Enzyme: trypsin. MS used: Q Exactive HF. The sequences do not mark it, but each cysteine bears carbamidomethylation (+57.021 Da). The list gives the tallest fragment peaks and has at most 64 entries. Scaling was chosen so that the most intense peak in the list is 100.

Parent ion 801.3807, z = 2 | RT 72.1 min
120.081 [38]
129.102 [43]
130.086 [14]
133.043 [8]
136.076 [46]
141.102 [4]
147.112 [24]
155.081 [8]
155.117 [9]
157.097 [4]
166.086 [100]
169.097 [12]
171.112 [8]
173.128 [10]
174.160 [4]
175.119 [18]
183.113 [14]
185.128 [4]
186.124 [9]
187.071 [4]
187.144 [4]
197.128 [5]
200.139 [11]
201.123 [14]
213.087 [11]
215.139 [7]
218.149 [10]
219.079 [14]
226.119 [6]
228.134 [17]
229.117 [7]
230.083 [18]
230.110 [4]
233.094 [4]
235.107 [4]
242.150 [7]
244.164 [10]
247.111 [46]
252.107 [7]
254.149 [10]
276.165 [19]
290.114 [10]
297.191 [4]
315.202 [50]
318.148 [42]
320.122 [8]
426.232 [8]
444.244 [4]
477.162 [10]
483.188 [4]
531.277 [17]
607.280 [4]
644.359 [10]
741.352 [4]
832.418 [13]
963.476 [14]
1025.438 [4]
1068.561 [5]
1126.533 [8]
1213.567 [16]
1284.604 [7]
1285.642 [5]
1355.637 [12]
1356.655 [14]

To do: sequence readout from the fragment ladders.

Precursor m/z = 801.3807, charge = 2+, neutral mass = 1600.747 Da.

Here is the y series, read from the C-terminus and starting from water plus a proton (19.018):
y1 147.112: +128.094 = K
y2 218.149: +71.037 = A
y3 315.202: +97.053 = P
y4 444.244: +129.042 = E
y5 531.277: +87.033 = S
y6 644.359: +113.082 = L/I
y? 963.476: +319.117 = a gap (residues unknown)
y? 1126.533: +163.057 = Y
y? 1213.567: +87.034 = S
y? 1284.604: +71.037 = A
y? 1355.637: +71.033 = A
The whole peptide (MH+) lies 246.12 above the last y ion, matching perhaps F + V, or M(+15.99) + V (order unknown)

b series, read from the N-terminus, starting from a proton (1.007):
b2 247.111: +246.104 = perhaps M(+15.99) + V (order unknown)
b3 318.148: +71.037 = A

Sequence with mass gaps: [246.104 Da]AASY[319.117 Da]LSEPAK. L = Leu or Ile.

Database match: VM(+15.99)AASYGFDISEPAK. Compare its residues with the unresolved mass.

- VM(+15.99): calculated 246.104, observed 246.104
- GFD: calculated 319.117, observed 319.117
Peptide mass: 1600.744 Da (calculated).

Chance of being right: 99%
Fragment matches: 120.081 F immonium; 129.102 y1-H2O; 130.086 y1-NH3; 136.076 Y immonium; 141.102 int PA-CO; 147.112 y1; 169.097 int PA; 183.113 b2-CH4SO; 200.139 y2-H2O; 201.123 y2-NH3; 218.149 y2; 219.079 int M(+15.99)A; 229.117 int DI; 247.111 b2; 254.149 b3-CH4SO; 290.114 int M(+15.99)AA; 297.191 y3-H2O; 315.202 y3; 318.148 b3; 320.122 int GFD; 426.232 y4-H2O; 444.244 y4; 483.188 int YGFD; 531.277 y5; 644.359 y6; 963.476 y9; 1126.533 y10; 1213.567 y11; 1284.604 y12; 1355.637 y13